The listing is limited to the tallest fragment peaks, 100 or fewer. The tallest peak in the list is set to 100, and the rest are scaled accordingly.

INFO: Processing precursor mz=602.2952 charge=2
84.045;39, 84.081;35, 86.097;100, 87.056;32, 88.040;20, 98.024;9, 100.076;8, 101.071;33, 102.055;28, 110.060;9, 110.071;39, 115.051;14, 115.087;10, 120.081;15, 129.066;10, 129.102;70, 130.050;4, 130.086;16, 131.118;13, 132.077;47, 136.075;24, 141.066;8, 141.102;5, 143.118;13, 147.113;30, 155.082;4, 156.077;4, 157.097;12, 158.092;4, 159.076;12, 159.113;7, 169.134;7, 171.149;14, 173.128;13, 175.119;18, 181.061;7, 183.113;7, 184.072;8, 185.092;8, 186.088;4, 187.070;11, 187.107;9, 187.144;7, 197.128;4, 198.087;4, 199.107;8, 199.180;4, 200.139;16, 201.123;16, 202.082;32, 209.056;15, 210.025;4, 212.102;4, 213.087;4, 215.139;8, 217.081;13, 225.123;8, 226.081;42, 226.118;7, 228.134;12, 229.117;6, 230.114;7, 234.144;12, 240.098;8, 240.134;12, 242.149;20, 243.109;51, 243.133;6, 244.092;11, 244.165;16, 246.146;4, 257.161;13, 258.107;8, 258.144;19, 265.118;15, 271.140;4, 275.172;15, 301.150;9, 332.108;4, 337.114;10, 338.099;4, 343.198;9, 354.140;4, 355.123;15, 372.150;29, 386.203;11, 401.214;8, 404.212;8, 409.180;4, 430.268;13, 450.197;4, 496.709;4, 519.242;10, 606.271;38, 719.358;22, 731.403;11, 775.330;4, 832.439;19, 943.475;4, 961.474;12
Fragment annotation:
147.113  y1
275.172  y2
404.212  y3
519.242  y4
606.271  y5
719.358  y6
832.439  y7
961.474  y8
243.109  b2
372.150  b3
129.102  y1-H2O
130.086  y1-NH3
257.161  y2-H2O
258.144  y2-NH3
386.203  y3-H2O
943.475  y8-H2O
226.081  b2-NH3
354.140  b3-H2O
355.123  b3-NH3
87.056  a1
332.108  internal SDE
84.045  imm(E-H2O)
84.081  imm(K-NH3)
86.097  imm(L/I)
88.040  imm(D)
101.071  imm(Q)
102.055  imm(E)
Interpretation: NQELISDEQK [0.99]
PTMs: none
Mass error: -1.7 ppm
Cleavages seen: 8 of 9
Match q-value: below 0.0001
Protein: Sodium channel subunit beta-2 (scn2b, Q06W28)
Protein positions: 194-203
Species: Danio rerio

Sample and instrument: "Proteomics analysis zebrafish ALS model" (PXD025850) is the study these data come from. Source organism: Danio rerio. Experimental condition: material: whole larvae; time: 6 days post fertilization. Peptides were produced with trypsin as the protease. Instrument: Q Exactive.